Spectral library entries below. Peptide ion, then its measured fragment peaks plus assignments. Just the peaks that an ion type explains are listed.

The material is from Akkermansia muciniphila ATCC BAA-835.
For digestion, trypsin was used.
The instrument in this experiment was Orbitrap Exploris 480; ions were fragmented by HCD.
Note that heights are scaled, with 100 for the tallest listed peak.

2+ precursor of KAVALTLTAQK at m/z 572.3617
-----
101.107(8) (a1+)
129.102(100) (y1-H2O+)
130.086(14) (y1-NH3+)
143.118(32) (internal AV-CO)
147.113(26) (y1+)
171.113(26) (internal AV)
200.139(11) (b2+)
242.150(26) (internal AVA)
281.197(8) (b3-H2O+)
299.208(11) (b3+)
346.208(8) (y3+)
370.246(9) (b4+)
447.257(14) (y4+)
483.328(9) (b5+)
560.340(10) (y5+)
563.845(15) (prec-NH3++)
661.388(24) (y6+)
774.474(23) (y7+)
845.509(40) (y8+)
869.549(8) (b9+)
944.578(40) (y9+)
1015.613(37) (y10+)
-----
Posterior probability: 0.99

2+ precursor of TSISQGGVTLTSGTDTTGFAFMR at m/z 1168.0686
-----
175.119(13) (y1+)
189.087(11) (b2+)
201.124(10) (internal SI)
216.098(10) (internal SQ)
284.161(24) (b3-H2O+)
306.159(9) (y2+)
371.192(11) (b4-H2O+)
389.205(13) (b4+)
453.228(18) (y3+)
499.252(8) (b5-H2O+)
524.266(27) (y4+)
613.297(12) (b7-H2O+)
702.377(13) (a8+)
712.363(15) (b8-H2O+)
728.353(22) (y6+)
730.369(14) (b8+)
813.412(15) (b9-H2O+)
829.405(16) (y7+)
926.500(10) (b10-H2O+)
930.449(33) (y8+)
1045.481(15) (y9+)
1146.537(16) (y10+)
1159.552(11) (prec-NH3++)
1203.549(49) (y11+)
1290.581(68) (y12+)
1391.629(100) (y13+)
1504.715(40) (y14+)
1605.759(67) (y15+)
1761.852(10) (y17+)
1762.855(12) (y17+ 13C)
1818.879(18) (y18+)
-----
Posterior probability: 0.99

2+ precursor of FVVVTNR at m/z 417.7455
-----
120.081(44) (immonium F)
158.092(3) (y1-NH3+)
171.149(5) (internal VV-CO)
175.119(9) (y1+)
199.144(3) (internal VV)
219.149(54) (a2+)
247.144(21) (b2+)
272.135(3) (y2-NH3+)
289.162(2) (y2+)
346.214(2) (b3+)
373.183(3) (y3-NH3+)
390.209(15) (y3+)
489.277(32) (y4+)
571.319(3) (y5-NH3+)
588.346(100) (y5+)
687.414(10) (y6+)
-----
Posterior probability: 0.99

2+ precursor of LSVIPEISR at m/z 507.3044
-----
173.129(7) (a2+)
175.119(11) (y1+)
201.123(8) (b2+)
282.181(32) (b3-H2O+)
300.192(11) (b3+)
301.167(12) (y5++)
375.235(4) (y3+)
498.784(2) (prec-NH3++)
601.330(100) (y5+)
714.414(21) (y6+)
813.485(16) (y7+)
900.513(12) (y8+)
-----
Posterior probability: 0.99